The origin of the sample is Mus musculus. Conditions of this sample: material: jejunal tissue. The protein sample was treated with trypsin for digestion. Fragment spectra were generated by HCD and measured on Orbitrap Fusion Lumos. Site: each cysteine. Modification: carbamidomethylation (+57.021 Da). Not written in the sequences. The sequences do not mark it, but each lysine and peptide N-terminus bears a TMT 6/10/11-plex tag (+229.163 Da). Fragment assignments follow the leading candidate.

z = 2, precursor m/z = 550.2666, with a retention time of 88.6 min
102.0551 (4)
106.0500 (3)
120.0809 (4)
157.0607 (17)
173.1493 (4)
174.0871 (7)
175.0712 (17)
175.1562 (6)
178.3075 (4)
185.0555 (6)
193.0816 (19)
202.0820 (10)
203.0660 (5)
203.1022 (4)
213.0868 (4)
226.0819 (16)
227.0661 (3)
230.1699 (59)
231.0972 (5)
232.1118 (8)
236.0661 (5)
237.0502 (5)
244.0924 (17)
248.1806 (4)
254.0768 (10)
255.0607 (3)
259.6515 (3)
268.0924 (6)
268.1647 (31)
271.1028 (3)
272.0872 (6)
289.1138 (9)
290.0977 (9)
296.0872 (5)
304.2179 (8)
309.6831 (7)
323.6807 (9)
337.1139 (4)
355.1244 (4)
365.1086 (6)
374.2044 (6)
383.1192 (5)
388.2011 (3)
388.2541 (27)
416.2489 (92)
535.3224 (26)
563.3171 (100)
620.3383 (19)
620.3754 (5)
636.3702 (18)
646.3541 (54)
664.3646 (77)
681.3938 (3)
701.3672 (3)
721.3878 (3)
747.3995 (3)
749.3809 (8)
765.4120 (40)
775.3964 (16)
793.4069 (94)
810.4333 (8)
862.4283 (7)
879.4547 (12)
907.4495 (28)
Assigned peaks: immonium E (102.0551); y1 (106.0500); immonium F (120.0809); int. NS-CO (174.0871); y2-H2O (175.0712); y2 (193.0816); int. NS (202.0820); int. TE-CO (203.1022); int. TE-H2O (213.0868); int. EN-H2O (226.0819); whole tag (230.1699); int. TE (231.0972); int. EN (244.0924); y3-H2O (289.1138); y3-NH3 (290.0977); a1 (388.2541); b1 (416.2489); a2 (535.3224); b2 (563.3171); a3 (636.3702); b3-H2O (646.3541); b3 (664.3646); a4 (765.4120); b4-H2O (775.3964); b4 (793.4069); a5 (879.4547); b5 (907.4495)
Candidates: {"WFTENSS": "99%"}
Molecular formula: C47[13C]4H71N10[15N]O16; Theoretical neutral mass: 1098.5185 Da; Precursor error: +0.2 ppm; Matched intensity: 76%; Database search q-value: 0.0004; Stretches of unproven order: none